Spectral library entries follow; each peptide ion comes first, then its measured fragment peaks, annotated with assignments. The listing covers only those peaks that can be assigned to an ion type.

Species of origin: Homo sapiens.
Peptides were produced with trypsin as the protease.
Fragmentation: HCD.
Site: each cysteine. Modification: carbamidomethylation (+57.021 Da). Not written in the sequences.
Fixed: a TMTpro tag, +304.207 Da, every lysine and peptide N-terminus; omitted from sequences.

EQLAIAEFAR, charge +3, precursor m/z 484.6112
<peaks>
	112.0869=2 [imm. R-NH3]
	120.0807=10 [imm. F]
	157.1084=1 [y1-H2O+]
	157.1333=14 [int. LA-CO]
	158.0921=7 [y1-NH3+]
	173.0919=4 [int. AE-CO]
	175.1187=22 [y1+]
	185.1283=9 [int. LA]
	191.1178=3 [int. FA-CO]
	201.0868=8 [int. AE]
	219.1127=4 [int. FA]
	229.1293=9 [y2-NH3+]
	246.1558=4 [y2+]
	249.1230=3 [int. EF-CO]
	256.1656=2 [int. AIA]
	277.1178=2 [int. EF]
	305.2150=6 [whole tag]
	314.1708=4 [int. IAE]
	330.1444=1 [int. AEF-H2O]
	348.1551=6 [int. AEF]
	376.1977=8 [y3-NH3+]
	385.2071=1 [int. AIAE]
	393.2241=20 [y3+]
	406.2630=3 [a1+]
	419.1920=2 [int. AEFA]
	434.2580=40 [b1+]
	504.2529=3 [y4-H2O+]
	505.2367=2 [y4-NH3+]
	522.2660=19 [y4+]
	534.3218=11 [a2+]
	544.3054=2 [b2-H2O+]
	545.2903=1 [b2-NH3+]
	562.3159=100 [b2+]
	575.2905=1 [y5-H2O+]
	576.2757=2 [y5-NH3+]
	593.3026=63 [y5+]
	647.4049=10 [a3+]
	658.3732=2 [b3-NH3+]
	675.4000=38 [b3+]
	689.3624=1 [y6-NH3+]
	706.3862=43 [y6+]
	718.4428=3 [a4+]
	729.4113=3 [b4-NH3+]
	746.4368=29 [b4+]
	777.4233=23 [y7+]
	890.5078=2 [y8+]
</peaks>
Probability: 0.99

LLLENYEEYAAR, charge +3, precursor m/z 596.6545
<peaks>
	136.0754=100 [imm. Y]
	175.1187=58 [y1+]
	418.3016=47 [b1+]
	480.2545=44 [y4+]
	531.3835=83 [b2+]
	609.3004=35 [y5+]
	644.4664=54 [b3+]
	738.3403=47 [y6+]
</peaks>
Probability: 0.99

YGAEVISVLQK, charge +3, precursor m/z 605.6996
<peaks>
	136.0755=15 [imm. Y]
	183.1127=8 [int. IS-H2O]
	201.1227=4 [int. IS]
	281.6812=5 [y2-NH3++]
	305.2158=25 [whole tag]
	451.3217=68 [y1+]
	468.2796=7 [b1+]
	525.3016=5 [b2+]
	561.3652=5 [y2-H2O+]
	562.3541=20 [y2-NH3+]
	579.3791=30 [y2+]
	596.3380=14 [b3+]
	692.4633=24 [y3+]
	725.3804=100 [b4+]
	796.4535=6 [a5+]
	824.4481=54 [b5+]
	878.5693=6 [y5+]
	937.5333=6 [b6+]
	1006.5548=28 [b7-H2O+]
	1024.5626=5 [b7+]
</peaks>
Probability: 0.99

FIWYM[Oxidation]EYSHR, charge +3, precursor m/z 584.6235
<peaks>
	110.0714=23 [imm. H]
	112.0871=3 [imm. R-NH3]
	120.0808=14 [imm. F]
	136.0756=100 [imm. Y]
	158.0921=6 [y1-NH3+]
	159.0915=95 [imm. W]
	175.1189=34 [y1+]
	225.0984=4 [int. SH]
	277.0842=3 [int. M[Oxidation]E]
	295.1512=5 [y2-NH3+]
	305.2154=10 [whole tag]
	311.1060=3 [int. YM[Oxidation]]
	312.1772=7 [y2+]
	382.1823=4 [y3-NH3+]
	399.2096=16 [y3+]
	424.2890=14 [a1+]
	452.2841=83 [b1+]
	537.3722=11 [a2+]
	562.2717=27 [y4+]
	565.3678=81 [b2+]
	673.3046=7 [y5-H2O+]
	674.2916=4 [y5-NH3+]
	691.3145=31 [y5+]
	723.4521=12 [a3+]
	751.4466=33 [b3+]
	774.3513=41 [y6-CH4SO+]
	838.3491=8 [y6+]
	886.5174=2 [a4+]
	914.5103=7 [b4+]
	937.4142=28 [y7-CH4SO+]
	1001.4167=4 [y7+]
</peaks>
Probability: 0.99

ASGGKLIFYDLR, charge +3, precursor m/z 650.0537
<peaks>
	112.0871=2 [imm. R-NH3]
	120.0808=8 [imm. F]
	136.0756=10 [imm. Y]
	158.0923=6 [y1-NH3+]
	175.1188=25 [y1+]
	271.1761=6 [y2-NH3+]
	288.2028=100 [y2+]
	305.2152=8 [whole tag]
	348.2571=2 [a1+]
	376.2524=6 [b1+]
	426.1664=2 [int. FYD]
	463.2854=2 [b2+]
	505.3206=6 [b5++]
	520.3032=2 [b3+]
	561.8608=11 [b6++]
	618.4073=6 [b7++]
	691.9402=3 [b8++]
	713.3597=3 [y5+]
	786.9568=3 [y11++]
	826.4485=3 [y6+]
	830.9824=10 [b10++]
	939.5186=2 [y7+]
</peaks>
Probability: 0.99